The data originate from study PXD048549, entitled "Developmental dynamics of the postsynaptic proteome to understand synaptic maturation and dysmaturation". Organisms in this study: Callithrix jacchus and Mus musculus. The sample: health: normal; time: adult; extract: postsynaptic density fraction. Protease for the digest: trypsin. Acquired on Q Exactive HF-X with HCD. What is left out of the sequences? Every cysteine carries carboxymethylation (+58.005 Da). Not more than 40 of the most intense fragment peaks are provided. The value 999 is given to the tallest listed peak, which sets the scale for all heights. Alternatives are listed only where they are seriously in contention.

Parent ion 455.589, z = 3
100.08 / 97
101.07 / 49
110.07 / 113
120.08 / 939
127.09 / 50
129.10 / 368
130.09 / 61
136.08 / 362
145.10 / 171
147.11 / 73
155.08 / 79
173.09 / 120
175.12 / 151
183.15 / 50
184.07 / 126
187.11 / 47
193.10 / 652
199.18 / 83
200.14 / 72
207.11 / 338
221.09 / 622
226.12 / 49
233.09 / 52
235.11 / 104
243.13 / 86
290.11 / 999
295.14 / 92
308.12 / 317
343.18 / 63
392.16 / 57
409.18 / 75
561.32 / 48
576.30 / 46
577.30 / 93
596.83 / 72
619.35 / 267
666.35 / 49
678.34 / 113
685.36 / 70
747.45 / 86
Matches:
#1 ATASTSVKPIFSR - 85%
Modified residues: none; Formula: C60H101N17O19; Precursor neutral mass: 1363.745 Da; Specificity: one end was not made by the enzyme
Fragment matches:
| m/z | ion |
|---|---|
| 120.08 | imm(F) |
| 619.35 | y5 |
| 145.10 | a2 |
| 175.12 | y1 |
| 173.09 | b2 |
| 747.45 | y6 |
| 155.08 | b2-H2O |
| 596.83 | y11^2 |
| 226.12 | b3-H2O |
| 561.32 | y10^2 |